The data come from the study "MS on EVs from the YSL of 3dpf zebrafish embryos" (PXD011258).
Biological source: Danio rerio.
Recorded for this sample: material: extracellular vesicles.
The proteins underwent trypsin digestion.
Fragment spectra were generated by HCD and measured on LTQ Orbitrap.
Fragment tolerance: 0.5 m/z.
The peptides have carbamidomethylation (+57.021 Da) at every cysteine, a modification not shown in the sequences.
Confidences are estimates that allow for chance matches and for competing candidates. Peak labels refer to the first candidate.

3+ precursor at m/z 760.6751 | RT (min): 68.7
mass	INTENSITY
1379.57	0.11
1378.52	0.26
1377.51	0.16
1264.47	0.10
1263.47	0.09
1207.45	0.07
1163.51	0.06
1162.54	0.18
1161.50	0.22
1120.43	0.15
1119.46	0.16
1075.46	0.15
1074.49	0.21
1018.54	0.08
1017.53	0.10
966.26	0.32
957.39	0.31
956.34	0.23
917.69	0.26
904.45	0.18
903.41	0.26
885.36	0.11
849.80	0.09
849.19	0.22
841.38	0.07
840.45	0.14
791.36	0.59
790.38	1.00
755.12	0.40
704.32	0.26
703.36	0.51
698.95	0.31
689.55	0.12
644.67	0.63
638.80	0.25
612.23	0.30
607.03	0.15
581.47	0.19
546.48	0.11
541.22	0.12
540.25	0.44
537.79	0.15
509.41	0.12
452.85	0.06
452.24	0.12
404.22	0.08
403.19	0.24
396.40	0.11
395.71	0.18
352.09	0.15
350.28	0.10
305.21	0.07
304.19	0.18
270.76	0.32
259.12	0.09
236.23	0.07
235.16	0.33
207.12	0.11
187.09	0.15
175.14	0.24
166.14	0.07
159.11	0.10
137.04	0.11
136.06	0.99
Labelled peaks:
Imm-Y 136.06
Imm-W 159.11
y1 175.14
b2 187.09
y4++ 270.76
y2 304.19
y6++ 395.71
y3 403.19
y3 isotope 404.22
y7++ 452.24
y8++ 509.41
y9++ 537.79
y4 540.25
y4 isotope 541.22
y10++ 581.47
y15+++ 612.23
y16+++ 644.67
b12++ or y12-H2O++ 689.55
y5 703.36
y5 isotope 704.32
y6 790.38
y6 isotope 791.36
y14++ 849.19
b7 885.36
y7 903.41
y7 isotope 904.45
y15++ 917.69
b8 956.34
y16++ 966.26
y8 1017.53
y8 isotope 1018.54
y9 1074.49
y9 isotope 1075.46
b9 1119.46
y10 1161.50
y10 isotope 1162.54
b11 1263.47
b12 1377.51
Plausible peptides:
  GEYPHWDAYSGNLSYHVER: 98%
Modifications: none
Theoretical neutral mass: 2279.0032 Da
Precursor error: +0.1 ppm
Matched intensity: 72%
Bond coverage: 16 of 18
Neutral mass: 2279.003 Da
Order not shown by the fragments: G1-E2, W6-D7